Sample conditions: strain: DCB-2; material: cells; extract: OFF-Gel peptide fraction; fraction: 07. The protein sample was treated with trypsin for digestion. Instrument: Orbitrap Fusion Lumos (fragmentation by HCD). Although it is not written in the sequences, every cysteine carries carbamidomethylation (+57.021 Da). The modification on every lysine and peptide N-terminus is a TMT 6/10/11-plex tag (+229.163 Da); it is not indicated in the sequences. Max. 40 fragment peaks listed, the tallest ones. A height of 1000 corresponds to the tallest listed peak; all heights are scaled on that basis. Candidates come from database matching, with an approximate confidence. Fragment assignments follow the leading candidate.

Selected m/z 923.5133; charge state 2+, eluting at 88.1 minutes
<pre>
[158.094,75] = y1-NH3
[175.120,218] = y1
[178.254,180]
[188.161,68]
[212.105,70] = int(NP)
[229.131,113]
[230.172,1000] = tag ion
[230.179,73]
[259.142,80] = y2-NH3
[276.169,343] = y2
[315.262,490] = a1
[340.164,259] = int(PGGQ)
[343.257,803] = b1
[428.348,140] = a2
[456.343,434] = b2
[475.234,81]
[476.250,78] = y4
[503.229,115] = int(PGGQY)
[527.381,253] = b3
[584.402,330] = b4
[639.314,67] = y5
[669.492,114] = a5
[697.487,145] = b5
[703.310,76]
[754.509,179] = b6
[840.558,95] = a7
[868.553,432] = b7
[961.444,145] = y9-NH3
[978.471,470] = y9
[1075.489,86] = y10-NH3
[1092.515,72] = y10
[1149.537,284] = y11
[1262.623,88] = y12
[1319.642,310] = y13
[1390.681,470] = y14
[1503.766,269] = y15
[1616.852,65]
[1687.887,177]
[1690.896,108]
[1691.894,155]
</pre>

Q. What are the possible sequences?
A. LIAGLGNPGGQYAETR, 0.99